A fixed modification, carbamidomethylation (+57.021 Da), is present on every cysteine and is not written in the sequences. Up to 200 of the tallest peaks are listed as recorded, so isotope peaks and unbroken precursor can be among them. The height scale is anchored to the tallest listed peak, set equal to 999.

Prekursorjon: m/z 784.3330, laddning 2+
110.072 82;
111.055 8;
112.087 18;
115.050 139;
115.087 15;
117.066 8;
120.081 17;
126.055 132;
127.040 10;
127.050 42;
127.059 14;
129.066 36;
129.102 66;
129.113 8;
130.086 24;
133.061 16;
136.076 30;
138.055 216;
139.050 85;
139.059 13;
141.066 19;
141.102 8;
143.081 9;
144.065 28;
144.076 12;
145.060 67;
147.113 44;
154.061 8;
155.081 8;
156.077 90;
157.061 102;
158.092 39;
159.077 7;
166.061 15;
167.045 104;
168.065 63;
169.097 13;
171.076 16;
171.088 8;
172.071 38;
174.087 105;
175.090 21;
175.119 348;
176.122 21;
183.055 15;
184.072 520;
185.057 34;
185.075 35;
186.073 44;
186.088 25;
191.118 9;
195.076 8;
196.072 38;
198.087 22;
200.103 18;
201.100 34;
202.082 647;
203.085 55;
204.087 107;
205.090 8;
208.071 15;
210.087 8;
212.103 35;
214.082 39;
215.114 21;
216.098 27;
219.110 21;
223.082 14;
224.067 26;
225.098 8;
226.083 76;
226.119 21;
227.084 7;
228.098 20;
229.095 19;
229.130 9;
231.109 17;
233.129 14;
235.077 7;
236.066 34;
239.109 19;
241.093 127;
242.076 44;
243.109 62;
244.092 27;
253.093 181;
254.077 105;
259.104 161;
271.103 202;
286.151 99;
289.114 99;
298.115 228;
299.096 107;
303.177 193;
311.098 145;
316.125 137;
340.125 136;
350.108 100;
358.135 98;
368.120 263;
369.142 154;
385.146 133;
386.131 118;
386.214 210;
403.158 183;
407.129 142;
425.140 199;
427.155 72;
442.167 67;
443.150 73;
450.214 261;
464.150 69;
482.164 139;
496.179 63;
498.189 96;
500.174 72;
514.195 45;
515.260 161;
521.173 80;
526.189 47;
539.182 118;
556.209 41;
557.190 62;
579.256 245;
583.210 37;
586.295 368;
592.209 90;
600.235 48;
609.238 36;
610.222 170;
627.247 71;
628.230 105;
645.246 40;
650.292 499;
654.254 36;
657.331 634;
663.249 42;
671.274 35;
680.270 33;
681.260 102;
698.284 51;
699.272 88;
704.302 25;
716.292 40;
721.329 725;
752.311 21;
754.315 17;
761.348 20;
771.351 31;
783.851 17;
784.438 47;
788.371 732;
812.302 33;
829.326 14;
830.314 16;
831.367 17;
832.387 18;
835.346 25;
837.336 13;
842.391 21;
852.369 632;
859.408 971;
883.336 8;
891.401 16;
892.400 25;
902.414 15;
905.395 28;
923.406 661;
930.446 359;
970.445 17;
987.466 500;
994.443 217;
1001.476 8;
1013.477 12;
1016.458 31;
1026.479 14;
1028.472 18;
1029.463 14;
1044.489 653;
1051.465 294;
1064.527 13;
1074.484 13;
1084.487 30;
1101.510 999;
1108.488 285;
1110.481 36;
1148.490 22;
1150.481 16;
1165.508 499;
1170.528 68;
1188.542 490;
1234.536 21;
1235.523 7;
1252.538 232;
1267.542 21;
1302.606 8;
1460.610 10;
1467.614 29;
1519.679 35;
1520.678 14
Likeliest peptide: GGSNSGGGAAMAAEM[+15.9949]QR - 0.99
Modifications: oxidation on M15
Precursor error: -0.0 ppm
Precursor neutral mass: 1566.651 Da
Annotated peaks:
1101.51 y12-CH4SO
859.41 y8-CH4SO
788.37 y7-CH4SO
721.33 y6
923.41 y8
1044.49 y11-CH4SO
202.08 b3
657.33 y6-CH4SO
852.37 y7
184.07 b3-H2O
987.47 y10-CH4SO
1165.51 y12
650.29 y5
1188.54 y13-CH4SO
586.30 y5-CH4SO
930.45 y9-CH4SO
175.12 y1
1051.47 y10
1108.49 y11
450.21 y3
579.26 y4
1252.54 y13
298.12 b4-H2O
994.44 y9
386.21 y3-CH4SO
271.10 int SNS-H2O
303.18 y2
403.16 b5
259.10 int GSN
515.26 y4-CH4SO
115.05 b2
316.13 b4
385.15 b5-H2O
241.09 int GSN-H2O
386.13 b5-NH3
299.10 b4-NH3
174.09 a3
628.23 b9-NH3
286.15 y2-NH3
289.11 int SNS
699.27 b10-NH3
443.15 b6-NH3
500.17 b7-NH3
627.25 b9-H2O
442.17 b6-H2O
145.06 int GS
243.11 int GGGA
557.19 b8-NH3
203.09 int AM
698.28 b10-H2O
127.05 int GS-H2O
556.21 b8-H2O
716.29 b10
158.09 y1-NH3
172.07 int GGG
129.07 int GA
185.08 b3-H2O isotope
905.40 y8-H2O
186.09 int GGA
835.35 y7-NH3
704.30 y6-NH3
1148.49 y12-NH3
1234.54 y13-H2O
176.12 y1 isotope
175.09 int AM-CO
200.10 int GAA
112.09 R-NH3 immonium
830.31 b11-NH3
115.09 int AA-CO
829.33 b11-H2O
143.08 int AA
129.11 R immonium
117.07 int GS-CO
1235.52 y13-NH3

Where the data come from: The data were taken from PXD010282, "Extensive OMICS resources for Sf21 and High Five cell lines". The study covers Spodoptera frugiperda and Trichoplusia ni. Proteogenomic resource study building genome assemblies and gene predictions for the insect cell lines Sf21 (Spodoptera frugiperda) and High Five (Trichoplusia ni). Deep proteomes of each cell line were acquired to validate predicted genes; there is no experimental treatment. Sample conditions: strain: Sf21; material: cells; extract: tryptic peptides, high pH reversed-phase prefractionated; method: MaxQuant Andromeda peak list, HCD FTMS. Enzymatic digestion was performed using trypsin. The peak lists were processed by MaxQuant, which moves fragments of known charge to their 1+ m/z.